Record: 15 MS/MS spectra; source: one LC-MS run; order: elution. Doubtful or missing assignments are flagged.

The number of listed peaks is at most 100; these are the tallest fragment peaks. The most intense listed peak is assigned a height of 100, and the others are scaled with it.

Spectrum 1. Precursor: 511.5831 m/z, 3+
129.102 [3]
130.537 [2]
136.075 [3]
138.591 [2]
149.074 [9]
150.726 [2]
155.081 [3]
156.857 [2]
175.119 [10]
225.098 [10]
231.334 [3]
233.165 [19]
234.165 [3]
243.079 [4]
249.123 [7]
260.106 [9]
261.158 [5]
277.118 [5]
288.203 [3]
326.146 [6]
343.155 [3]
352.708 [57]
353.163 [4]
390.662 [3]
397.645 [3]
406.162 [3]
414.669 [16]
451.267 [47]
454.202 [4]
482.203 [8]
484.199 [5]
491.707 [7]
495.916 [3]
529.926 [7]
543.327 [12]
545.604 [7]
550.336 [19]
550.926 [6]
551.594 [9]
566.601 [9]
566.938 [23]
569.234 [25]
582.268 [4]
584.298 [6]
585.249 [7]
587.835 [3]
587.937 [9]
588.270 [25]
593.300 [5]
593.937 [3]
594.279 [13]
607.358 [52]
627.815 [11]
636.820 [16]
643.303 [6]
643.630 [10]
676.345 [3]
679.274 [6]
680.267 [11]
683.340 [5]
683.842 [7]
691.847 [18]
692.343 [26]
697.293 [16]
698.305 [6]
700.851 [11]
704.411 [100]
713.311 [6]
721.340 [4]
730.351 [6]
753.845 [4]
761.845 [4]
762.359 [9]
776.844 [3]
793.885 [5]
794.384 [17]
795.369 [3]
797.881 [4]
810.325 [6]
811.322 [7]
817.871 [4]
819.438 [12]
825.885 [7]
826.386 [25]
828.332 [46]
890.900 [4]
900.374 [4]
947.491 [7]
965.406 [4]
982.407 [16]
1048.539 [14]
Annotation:
175.119,y1 +R
288.203,y2 +I
451.267,y3 +Y
550.336,y4 +V
607.358,y5 +G
704.411,y6 +P
352.708,y6++
819.438,y7 +D
947.491,y8 +Q
1048.539,y9 +T
593.300,y10++ +H
636.820,y11++ +S
700.851,y12++ +Q
260.106,b2 +MQ
484.199,b4 +SH
585.249,b5 +T
713.311,b6 +Q
828.332,b7 +D
414.669,b7++
982.407,b9 +PG
491.707,b9++
584.298,y10-H2O++
627.815,y11-H2O++
691.847,y12-H2O++
692.343,y12-NH3++
243.079,b2-NH3
810.325,b7-H2O
155.081,int PG
225.098,int SH
326.146,int SHT
454.202,int QSHT
482.203,int HTQD
136.075,Y immonium
811.322,b7-H2O isotope
Best match: MQSHTQDPGVYIR selected as M+1 - 0.99
PTMs: none
Bond coverage: 12 of 12
Source protein: Putative GTPase (FEAC_06530, A0A0D8FX37)

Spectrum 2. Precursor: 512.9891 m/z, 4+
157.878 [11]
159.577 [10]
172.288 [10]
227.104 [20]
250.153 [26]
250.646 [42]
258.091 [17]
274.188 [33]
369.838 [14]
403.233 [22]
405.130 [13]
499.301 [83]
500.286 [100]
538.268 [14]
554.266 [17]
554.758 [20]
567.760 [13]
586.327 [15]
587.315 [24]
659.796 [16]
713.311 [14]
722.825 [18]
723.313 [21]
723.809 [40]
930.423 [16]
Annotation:
274.188,y2 +VR
403.233,y3 +Q[Deamidated]
500.286,y4 +P
250.646,y4++
587.315,y5 +S
659.796,b11++
722.825,b13-H2O++
723.313,b13-NH3++
227.104,int PE
258.091,int PC[Carbamidomethyl]
Best match: KKDNYPC[Carbamidomethyl]PEADGSSPQ[Deamidated]VR - 0.85
PTMs: carbamidomethylation on C7 and deamidation on Q16
Precursor mass error: +0.2 ppm
Bond coverage: 5 of 17
Source protein: Peptidyl-prolyl cis-trans isomerase (ppiB, A0A0D8FWD5)

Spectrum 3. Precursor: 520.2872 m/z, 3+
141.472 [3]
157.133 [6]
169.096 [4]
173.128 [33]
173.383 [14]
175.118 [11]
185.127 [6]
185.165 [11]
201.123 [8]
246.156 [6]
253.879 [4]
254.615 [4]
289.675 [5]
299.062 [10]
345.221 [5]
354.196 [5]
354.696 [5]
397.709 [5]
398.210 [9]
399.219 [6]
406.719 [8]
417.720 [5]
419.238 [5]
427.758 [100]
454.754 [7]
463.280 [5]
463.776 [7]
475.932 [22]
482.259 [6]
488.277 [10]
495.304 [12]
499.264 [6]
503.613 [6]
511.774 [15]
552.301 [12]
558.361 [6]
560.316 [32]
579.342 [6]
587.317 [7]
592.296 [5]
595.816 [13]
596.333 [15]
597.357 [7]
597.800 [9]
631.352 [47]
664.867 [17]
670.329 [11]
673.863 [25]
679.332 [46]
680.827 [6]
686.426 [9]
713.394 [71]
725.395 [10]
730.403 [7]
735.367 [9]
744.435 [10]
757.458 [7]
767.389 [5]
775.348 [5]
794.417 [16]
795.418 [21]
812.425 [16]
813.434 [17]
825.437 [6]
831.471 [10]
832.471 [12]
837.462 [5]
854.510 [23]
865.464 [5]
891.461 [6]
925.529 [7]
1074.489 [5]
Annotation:
175.118,y1 +R
246.156,y2 +A
345.221,y3 +V
560.316,y5 +SQ
631.352,y6 +A
744.435,y7 +L
831.471,y8 +S
495.304,b5
725.395,b7 +TE
812.425,b8 +S
406.719,b8++
289.675,b6-H2O++
354.196,b7-H2O++
794.417,b8-H2O
397.709,b8-H2O++
354.696,b7-H2O++ isotope
398.210,b8-H2O++ isotope
795.418,b8-H2O isotope
813.434,b8 isotope
832.471,y8 isotope
Best match: RVPAATESLASQVAR selected as M+3 - 0.90
PTMs: none
Bond coverage: 8 of 14
Source protein: AAA domain (Dynein-like subfamily) (FEAC_10670, A0A0D8FXY4)

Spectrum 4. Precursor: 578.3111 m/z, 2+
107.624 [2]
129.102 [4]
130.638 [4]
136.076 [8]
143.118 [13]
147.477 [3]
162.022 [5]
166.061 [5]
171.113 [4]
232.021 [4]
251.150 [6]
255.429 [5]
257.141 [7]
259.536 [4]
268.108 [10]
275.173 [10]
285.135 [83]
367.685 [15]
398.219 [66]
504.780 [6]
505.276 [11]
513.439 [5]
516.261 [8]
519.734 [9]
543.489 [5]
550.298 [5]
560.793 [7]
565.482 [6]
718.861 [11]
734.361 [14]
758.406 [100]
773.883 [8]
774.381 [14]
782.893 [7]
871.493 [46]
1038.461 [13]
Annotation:
275.173,y3 +AGK
758.406,y8
871.493,y9 +L
504.780,y10++ +H
285.135,b2 +FH
398.219,b3 +L
129.102,y1-H2O
257.141,a2
143.118,int VA-CO
171.113,int VA
251.150,int HL
Best match: FHLPTVADAGK - 0.80

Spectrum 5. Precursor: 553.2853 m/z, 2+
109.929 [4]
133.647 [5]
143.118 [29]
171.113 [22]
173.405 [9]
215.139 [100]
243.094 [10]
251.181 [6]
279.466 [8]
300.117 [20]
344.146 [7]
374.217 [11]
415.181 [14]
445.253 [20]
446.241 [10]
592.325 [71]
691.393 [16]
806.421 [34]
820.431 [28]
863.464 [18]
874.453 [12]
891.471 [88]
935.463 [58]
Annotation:
374.217,y4
445.253,y5 +A
592.325,y6 +F
691.393,y7 +V
806.421,y8 +D
935.463,y9 +E
171.113,b2 +AV
415.181,b4 +ED
143.118,a2
344.146,int VED
Best match: AVEDVFAAAGR - 0.99
PTMs: none
Precursor mass error: -0.3 ppm
Bond coverage: 6 of 10
Source protein: Acetoin:2,6-dichlorophenolindophenol oxidoreductase subunit alpha (acoA1, A0A0D8FWC0)

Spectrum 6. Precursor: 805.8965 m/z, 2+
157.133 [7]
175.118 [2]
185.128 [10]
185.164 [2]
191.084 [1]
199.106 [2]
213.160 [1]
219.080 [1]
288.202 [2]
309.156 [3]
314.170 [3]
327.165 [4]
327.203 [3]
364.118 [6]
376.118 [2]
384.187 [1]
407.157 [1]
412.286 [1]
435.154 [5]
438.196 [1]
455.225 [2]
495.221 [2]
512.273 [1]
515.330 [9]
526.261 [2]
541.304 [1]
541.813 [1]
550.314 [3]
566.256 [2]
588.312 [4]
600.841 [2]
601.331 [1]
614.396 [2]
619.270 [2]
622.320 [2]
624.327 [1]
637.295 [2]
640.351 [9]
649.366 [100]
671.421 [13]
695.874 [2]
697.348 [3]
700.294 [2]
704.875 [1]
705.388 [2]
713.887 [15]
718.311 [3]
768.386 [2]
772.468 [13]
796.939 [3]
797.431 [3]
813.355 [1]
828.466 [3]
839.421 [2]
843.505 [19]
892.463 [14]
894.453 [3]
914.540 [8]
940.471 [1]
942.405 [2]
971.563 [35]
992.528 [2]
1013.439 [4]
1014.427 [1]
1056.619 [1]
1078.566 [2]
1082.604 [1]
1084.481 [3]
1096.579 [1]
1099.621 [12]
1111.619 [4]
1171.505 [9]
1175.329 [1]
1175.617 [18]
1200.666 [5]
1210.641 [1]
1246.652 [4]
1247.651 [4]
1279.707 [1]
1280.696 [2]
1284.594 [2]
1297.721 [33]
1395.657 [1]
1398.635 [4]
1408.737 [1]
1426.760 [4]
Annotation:
619.270,y6
813.355,y8 +GH
942.405,y9 +E
1013.439,y10 +A
1084.481,y11 +A
1171.505,y12 +S
1284.594,y13 +L
1398.635,y14 +N
213.160,b2 +LV
327.203,b3 +N
992.528,b10
1247.651,b13 +PAS
624.327,b13++
185.164,a2
Best match: LVNLSAAEGHPASVMD - 0.90
PTMs: none
Precursor mass error: +0.9 ppm
Bond coverage: 9 of 15
Source protein: Adenosylhomocysteinase (ahcY, A0A0D8FXT6)

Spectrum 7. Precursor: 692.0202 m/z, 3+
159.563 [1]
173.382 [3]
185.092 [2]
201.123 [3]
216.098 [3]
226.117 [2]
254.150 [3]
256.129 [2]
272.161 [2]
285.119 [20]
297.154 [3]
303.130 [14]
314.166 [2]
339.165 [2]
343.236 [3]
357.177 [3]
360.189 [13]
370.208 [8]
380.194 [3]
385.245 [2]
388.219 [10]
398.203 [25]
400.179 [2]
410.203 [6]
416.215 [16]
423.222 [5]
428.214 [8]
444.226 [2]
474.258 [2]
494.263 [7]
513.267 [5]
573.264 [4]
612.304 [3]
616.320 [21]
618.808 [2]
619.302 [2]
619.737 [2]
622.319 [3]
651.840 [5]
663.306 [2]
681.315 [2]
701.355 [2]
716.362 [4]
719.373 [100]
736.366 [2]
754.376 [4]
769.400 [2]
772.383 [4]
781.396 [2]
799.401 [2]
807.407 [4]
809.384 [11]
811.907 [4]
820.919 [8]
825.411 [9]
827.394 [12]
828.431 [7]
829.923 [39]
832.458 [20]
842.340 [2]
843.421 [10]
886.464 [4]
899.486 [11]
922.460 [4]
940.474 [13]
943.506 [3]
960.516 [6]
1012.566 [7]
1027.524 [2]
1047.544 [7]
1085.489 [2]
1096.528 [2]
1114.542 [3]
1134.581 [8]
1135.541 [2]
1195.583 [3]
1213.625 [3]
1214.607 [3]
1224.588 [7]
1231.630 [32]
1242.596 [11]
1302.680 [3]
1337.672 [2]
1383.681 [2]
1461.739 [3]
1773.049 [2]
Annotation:
423.222,y3 +FEK
494.263,y4 +A
622.319,y5 +Q
719.373,y6 +P
360.189,y6++
832.458,y7 +L
960.516,y8 +Q
1047.544,y9 +S
1134.581,y10 +S
1231.630,y11 +P
616.320,y11++
1302.680,y12 +A
651.840,y12++
781.396,y15++ +TGT
829.923,y16++ +P
886.464,y17++ +I
303.130,b4
416.215,b5 +I
513.267,b6 +P
772.383,b9 +TGT
843.421,b10 +A
940.474,b11 +P
1114.542,b13 +SS
1242.596,b14 +Q
1213.625,y11-H2O
1214.607,y11-NH3
820.919,y16-H2O++
285.119,b4-H2O
398.203,b5-H2O
754.376,b9-H2O
825.411,b10-H2O
922.460,b11-H2O
1096.528,b13-H2O
1224.588,b14-H2O
1337.672,b15-H2O
388.219,a5
185.092,int PS
216.098,int SQ
226.117,int PQ
254.150,int GTI-H2O
256.129,int PTG
272.161,int GTI
297.154,int PQA
357.177,int PTGT
428.214,int PTGTA
444.226,int PQAF
573.264,int PQAFE
Best match: SGGTIPTGTAPSSQLPQAFEK - 0.99
PTMs: none
Precursor mass error: +0.4 ppm
Bond coverage: 13 of 20
Source protein: Pseudomonalisin (pcp3, A0A0D8FWC4)

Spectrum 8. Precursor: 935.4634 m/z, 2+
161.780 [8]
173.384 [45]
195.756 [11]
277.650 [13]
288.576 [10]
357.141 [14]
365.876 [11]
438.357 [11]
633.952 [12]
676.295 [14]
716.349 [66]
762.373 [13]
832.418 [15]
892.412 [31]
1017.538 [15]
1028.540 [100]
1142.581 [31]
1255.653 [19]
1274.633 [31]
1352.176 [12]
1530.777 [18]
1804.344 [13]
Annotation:
832.418,y8
1028.540,y10 +PV
1142.581,y11 +N
1255.653,y12 +L
Best match: EVAEGELNPVAQ[Deamidated]AGVTER - 0.50

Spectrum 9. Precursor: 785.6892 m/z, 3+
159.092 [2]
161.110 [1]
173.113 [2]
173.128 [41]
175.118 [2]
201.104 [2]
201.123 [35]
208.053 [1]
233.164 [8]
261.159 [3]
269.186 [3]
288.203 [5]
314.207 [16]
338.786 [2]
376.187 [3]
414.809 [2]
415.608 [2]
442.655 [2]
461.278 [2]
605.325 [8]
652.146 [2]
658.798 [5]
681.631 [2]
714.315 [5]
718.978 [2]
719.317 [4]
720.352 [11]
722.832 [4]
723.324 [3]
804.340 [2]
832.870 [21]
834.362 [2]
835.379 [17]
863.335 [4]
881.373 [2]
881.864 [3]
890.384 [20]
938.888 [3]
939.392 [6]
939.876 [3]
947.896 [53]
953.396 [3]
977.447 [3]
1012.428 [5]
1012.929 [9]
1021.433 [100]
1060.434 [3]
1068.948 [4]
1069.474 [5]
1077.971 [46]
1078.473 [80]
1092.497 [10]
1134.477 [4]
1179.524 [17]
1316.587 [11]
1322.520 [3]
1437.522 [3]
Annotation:
175.118,y1 +R
288.203,y2 +L
605.325,y5 +STE
720.352,y6 +D
835.379,y7 +N[Deamidated]
1092.497,y9 +AW
1179.524,y10 +S
1316.587,y11 +H
658.798,y11++
722.832,y12++ +Q
832.870,y14++ +GY
890.384,y15++ +D
947.896,y16++ +D
1021.433,y17++ +F
1077.971,y18++ +L
201.123,b2 +SL
314.207,b3 +L
461.278,b4 +F
714.315,y12-NH3++
881.373,y15-H2O++
881.864,y15-NH3++
938.888,y16-H2O++
1012.428,y17-H2O++
173.128,a2
233.164,int LF-CO
261.159,int LF
376.187,int LFD
159.092,W immonium
939.392,y16-H2O++ isotope
1012.929,y17-H2O++ isotope
1078.473,y18++ isotope
Best match: SLLFDDGYQHSAWN[Deamidated]DSTELR - 0.99
PTMs: deamidation on N14
Precursor mass error: +0.3 ppm
Bond coverage: 14 of 19
Source protein: Aspartyl/asparaginyl beta-hydroxylase (FEAC_21390, A0A0D8FS92)

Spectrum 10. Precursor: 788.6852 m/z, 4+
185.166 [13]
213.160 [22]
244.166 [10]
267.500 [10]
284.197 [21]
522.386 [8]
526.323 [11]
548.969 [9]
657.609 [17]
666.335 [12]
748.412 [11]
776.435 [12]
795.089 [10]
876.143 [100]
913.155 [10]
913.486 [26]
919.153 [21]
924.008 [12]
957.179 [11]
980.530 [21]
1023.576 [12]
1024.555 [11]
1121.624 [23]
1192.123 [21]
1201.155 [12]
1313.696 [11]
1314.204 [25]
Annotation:
244.166,y2 +PK
1023.576,y21++
1121.624,y23++ +PV
1313.696,y27++
876.143,y27+++
919.153,y28+++ +E
980.530,y30+++ +AI
213.160,b2 +IV
284.197,b3 +A
526.323,b5 +IE
1024.555,b21-NH3++
185.166,a2
1314.204,y27++ isotope
Best match: IVAIEPEASPVLSGGQKGPHPIQ[Deamidated]GIGAGFVPK - 0.25 / IVAIEPEASPVLSGGQ[Deamidated]KGPHPIQGIGAGFVPK - 0.25
Same sequence; the site is what is uncertain.

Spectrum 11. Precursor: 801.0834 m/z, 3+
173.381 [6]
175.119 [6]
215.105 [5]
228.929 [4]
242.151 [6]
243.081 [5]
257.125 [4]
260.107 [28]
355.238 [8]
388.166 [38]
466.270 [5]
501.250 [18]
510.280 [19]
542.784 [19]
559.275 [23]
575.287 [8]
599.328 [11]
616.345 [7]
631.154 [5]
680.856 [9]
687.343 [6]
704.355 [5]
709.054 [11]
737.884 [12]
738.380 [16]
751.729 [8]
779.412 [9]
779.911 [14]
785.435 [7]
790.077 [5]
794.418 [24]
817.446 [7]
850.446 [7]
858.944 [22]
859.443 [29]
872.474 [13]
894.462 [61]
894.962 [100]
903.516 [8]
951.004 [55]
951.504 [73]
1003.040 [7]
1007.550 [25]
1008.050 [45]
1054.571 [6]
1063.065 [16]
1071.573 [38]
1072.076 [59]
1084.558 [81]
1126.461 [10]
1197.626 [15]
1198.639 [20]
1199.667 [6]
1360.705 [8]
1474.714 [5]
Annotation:
175.119,y1 +R
510.280,y4 +PTH
785.435,y6 +FK
872.474,y7 +S
1084.558,y9 +PD
542.784,y9++
1197.626,y10 +L
599.328,y10++
1360.705,y11 +Y
680.856,y11++
737.884,y12++ +N
794.418,y13++ +L
858.944,y14++ +Q[Deamidated]
894.462,y15++ +A
951.004,y16++ +L
1007.550,y17++ +L
1071.573,y18++ +Q
260.107,b2 +MQ
388.166,b3 +Q
501.250,b4 +L
1063.065,y18-NH3++
243.081,b2-NH3
242.151,int QL
257.125,int QQ
575.287,int PDSFK
738.380,y12++ isotope
859.443,y14++ isotope
894.962,y15++ isotope
951.504,y16++ isotope
1008.050,y17++ isotope
1072.076,y18++ isotope
1198.639,y10 isotope
Best match: MQQLLAQ[Deamidated]LNYLPDSFKPTHR - 0.95
PTMs: deamidation on Q7
Precursor mass error: +1.0 ppm
Bond coverage: 14 of 19
Source protein: L,D-transpeptidase catalytic domain (FEAC_15050, A0A0D8FTX7)

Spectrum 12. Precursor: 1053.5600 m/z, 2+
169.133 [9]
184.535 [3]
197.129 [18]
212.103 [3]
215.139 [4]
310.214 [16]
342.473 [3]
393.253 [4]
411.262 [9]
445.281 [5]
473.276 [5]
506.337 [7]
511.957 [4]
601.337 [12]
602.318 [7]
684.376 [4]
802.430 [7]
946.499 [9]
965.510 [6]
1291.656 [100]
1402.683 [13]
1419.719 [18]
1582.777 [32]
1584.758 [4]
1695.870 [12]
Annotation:
602.318,y6
802.430,y8 +SI
965.510,y9 +Y
1291.656,y13
1419.719,y14 +Q
1582.777,y15 +Y
1695.870,y16 +I
946.499,y18++ +PV
215.139,b2 +TL
411.262,b4 +PV
1402.683,y14-NH3
197.129,b2-H2O
393.253,b4-H2O
506.337,b5-H2O
310.214,int LPV
473.276,int PVIY
601.337,int PVIYQ
Best match: TLPVIYQPSAAYSISAISN[Ammonia-loss]K - 0.35

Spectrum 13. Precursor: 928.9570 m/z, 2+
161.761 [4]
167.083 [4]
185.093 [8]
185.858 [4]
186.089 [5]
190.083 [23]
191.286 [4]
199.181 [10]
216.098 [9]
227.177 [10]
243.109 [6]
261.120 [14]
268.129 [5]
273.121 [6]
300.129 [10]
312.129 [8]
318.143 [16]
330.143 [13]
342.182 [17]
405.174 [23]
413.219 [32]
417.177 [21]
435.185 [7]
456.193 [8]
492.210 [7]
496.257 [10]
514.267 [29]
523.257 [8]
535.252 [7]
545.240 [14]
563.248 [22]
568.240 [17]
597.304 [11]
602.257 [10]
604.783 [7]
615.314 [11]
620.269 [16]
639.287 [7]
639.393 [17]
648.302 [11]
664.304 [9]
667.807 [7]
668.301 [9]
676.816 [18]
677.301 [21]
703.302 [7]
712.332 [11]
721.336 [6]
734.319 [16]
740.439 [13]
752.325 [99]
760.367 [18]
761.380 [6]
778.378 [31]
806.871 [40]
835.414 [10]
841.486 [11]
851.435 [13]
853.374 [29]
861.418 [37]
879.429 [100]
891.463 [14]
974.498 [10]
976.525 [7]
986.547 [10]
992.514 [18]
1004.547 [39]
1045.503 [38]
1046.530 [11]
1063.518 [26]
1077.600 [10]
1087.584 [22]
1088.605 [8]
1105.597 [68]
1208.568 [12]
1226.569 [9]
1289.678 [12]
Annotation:
190.083,y3 +GGG
261.120,y4 +A
318.143,y5 +G
405.174,y6 +S
568.240,y7 +Y
752.325,y9 +PS
853.374,y10 +T
227.177,b2 +LL
639.393,b6
740.439,b7 +T
841.486,b8 +T
1004.547,b9 +Y
1105.597,b10 +T
1289.678,b12 +PS
243.109,y4-H2O
734.319,y9-H2O
986.547,b9-H2O
1087.584,b10-H2O
199.181,a2
1077.600,a10
186.089,int GAG
216.098,int SGA
273.121,int SGAG
342.182,int PPF
413.219,int PPFA
492.210,int PSYSG
514.267,int PPFAT
563.248,int PSYSGA
615.314,int PPFATT
Best match: LLPPFATTYTPSYSGAGGG - 0.99
PTMs: none
Precursor mass error: +0.1 ppm
Bond coverage: 11 of 18
Source protein: cytochrome-c oxidase (ctaC2, A0A0D8FR91)

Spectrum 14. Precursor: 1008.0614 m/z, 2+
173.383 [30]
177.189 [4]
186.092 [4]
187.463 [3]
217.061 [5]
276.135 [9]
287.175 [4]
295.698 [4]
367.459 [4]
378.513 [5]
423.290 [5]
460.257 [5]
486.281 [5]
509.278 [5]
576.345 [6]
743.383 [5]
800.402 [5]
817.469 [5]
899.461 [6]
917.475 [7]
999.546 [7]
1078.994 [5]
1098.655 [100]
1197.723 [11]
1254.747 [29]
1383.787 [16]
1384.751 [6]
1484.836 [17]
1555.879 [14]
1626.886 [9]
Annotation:
1098.655,y11
1197.723,y12 +V
1254.747,y13 +G
1383.787,y14 +Q[Deamidated]
1484.836,y15 +T
1555.879,y16 +A
276.135,b3 +GFA
460.257,b5 +LA
917.475,b10
287.175,y3-H2O
800.402,b9-H2O
899.461,b10-H2O
999.546,p-NH3++
Best match: GFALAATQ[Deamidated]GVPAILQSAISAK - 0.99
PTMs: deamidation on Q8
Precursor mass error: -0.8 ppm
Bond coverage: 7 of 20
Source protein: Low-affinity putrescine importer PlaP (plaP2, A0A0D8FT58)

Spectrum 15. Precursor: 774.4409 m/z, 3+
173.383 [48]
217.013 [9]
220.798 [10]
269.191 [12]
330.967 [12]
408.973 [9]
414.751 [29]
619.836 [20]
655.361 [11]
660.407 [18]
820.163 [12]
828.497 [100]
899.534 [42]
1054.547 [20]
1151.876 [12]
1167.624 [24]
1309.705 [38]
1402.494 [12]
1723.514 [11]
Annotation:
660.407,y6
828.497,y8 +PA
414.751,y8++
899.534,y9 +A
1054.547,b11
1167.624,b12 +L
1309.705,b14 +AA
Best match: IGILIEGADN[Deamidated]GLAAIAPALTAISR - 0.70

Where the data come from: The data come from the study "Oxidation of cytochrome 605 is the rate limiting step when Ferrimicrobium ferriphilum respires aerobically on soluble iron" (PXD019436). The sample was obtained from Ferrimicrobium acidiphilum DSM 19497. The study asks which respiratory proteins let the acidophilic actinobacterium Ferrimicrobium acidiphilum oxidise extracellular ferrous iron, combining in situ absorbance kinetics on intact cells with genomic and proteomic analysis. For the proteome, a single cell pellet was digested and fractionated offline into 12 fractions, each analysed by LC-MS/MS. Sample details: strain: DSM 19497; material: cells. The protein sample was treated with trypsin for digestion. Instrument used: Orbitrap Fusion. Fragmentation used: HCD.